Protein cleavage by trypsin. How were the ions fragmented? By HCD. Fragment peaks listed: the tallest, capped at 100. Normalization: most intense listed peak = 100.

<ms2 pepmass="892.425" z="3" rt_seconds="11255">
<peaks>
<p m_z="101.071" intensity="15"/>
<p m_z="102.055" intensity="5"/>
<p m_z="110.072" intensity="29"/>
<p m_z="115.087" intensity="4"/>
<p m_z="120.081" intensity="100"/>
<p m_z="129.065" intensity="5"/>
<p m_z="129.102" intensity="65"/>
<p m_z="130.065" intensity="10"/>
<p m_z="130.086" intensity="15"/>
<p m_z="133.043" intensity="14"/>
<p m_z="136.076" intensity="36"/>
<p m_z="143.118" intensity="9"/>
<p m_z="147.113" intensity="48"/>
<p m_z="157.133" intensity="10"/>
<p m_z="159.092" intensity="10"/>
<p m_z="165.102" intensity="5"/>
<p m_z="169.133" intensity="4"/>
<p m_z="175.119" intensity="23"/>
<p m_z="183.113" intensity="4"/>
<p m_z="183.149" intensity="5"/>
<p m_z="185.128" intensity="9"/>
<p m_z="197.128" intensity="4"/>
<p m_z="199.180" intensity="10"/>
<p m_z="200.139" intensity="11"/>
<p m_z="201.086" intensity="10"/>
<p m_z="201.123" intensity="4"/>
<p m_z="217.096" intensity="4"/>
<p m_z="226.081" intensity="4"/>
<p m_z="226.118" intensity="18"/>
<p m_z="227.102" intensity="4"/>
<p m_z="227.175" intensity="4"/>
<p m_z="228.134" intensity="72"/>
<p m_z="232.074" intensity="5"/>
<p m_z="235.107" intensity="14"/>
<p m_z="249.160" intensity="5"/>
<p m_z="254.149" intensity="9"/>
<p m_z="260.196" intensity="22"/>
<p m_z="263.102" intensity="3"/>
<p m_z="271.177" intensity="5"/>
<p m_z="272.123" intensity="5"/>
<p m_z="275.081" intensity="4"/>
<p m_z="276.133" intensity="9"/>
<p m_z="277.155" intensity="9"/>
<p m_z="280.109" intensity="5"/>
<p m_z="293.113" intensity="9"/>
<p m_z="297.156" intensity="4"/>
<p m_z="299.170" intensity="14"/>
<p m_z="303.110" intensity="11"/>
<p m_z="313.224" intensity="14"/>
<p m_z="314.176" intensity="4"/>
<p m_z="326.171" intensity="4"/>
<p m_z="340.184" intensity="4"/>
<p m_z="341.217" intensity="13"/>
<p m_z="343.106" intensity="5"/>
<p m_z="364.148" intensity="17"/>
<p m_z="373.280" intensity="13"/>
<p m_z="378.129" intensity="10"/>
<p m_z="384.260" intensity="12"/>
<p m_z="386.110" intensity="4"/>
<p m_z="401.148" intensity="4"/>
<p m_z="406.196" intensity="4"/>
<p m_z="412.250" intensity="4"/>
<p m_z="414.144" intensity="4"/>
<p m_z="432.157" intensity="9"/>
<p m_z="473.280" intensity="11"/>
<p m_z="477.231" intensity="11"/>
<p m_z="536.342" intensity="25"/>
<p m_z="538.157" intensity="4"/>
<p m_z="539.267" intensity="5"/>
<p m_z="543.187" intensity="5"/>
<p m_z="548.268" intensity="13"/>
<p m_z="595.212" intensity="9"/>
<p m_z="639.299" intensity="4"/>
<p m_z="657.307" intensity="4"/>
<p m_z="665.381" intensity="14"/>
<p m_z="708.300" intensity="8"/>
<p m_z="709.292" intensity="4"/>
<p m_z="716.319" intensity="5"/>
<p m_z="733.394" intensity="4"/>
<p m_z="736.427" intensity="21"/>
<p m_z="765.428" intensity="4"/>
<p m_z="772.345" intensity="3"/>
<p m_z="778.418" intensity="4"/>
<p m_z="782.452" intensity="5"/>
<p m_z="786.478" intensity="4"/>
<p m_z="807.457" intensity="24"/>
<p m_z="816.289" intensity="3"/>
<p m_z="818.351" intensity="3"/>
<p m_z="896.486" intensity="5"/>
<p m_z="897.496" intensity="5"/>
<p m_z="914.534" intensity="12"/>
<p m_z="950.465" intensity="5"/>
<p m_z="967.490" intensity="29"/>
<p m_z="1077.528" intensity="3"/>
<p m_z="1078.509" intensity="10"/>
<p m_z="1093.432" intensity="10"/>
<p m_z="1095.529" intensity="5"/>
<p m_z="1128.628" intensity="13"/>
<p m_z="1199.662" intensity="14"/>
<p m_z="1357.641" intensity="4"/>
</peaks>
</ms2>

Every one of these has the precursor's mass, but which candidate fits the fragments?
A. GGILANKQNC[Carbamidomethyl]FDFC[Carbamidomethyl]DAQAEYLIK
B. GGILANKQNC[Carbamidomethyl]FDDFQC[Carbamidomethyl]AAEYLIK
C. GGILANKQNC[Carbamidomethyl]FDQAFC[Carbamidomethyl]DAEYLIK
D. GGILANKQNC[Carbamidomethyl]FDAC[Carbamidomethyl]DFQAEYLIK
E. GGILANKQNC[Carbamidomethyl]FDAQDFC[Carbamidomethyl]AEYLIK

(B)
Ion types: b and y; matched: 12 for A, 16 for B, 12 for C, 12 for D and 12 for E.

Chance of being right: 0.99
Fragment matches:
- Q immonium, 101.071
- E immonium, 102.055
- F immonium, 120.081
- y1-H2O, 129.102
- y1-NH3, 130.086
- C(cam) immonium, 133.043
- Y immonium, 136.076
- y1, 147.113
- int LA-CO, 157.133
- int LA, 185.128
- int IL-CO, 199.180
- a3, 200.139
- int AE, 201.086
- int IL, 227.175
- b3, 228.134
- int C[Carbamidomethyl]A, 232.074
- int FD-CO, 235.107
- int YL-CO, 249.160
- y2, 260.196
- int FD, 263.102
- int AAE, 272.123
- int NC[Carbamidomethyl], 275.081
- int FQ, 276.133
- int YL, 277.155
- int EY, 293.113
- int LAN, 299.170
- int C[Carbamidomethyl]AA, 303.110
- a4, 313.224
- b4, 341.217
- int AEY, 364.148
- y3, 373.280
- int FDD, 378.129
- a5, 384.260
- int EYL, 406.196
- b5, 412.250
- int AEYL, 477.231
- y4, 536.342
- int C[Carbamidomethyl]FDD, 538.157
- y9-H2O 2+, 539.267
- y9 2+, 548.268
- y5, 665.381
- y6, 736.427
- b8-NH3, 765.428
- b8, 782.452
- y7, 807.457
- b9, 896.486
- y8-NH3, 950.465
- y8, 967.490
- y9-H2O, 1077.528
- y9-NH3, 1078.509
- y9, 1095.529
- y11, 1357.641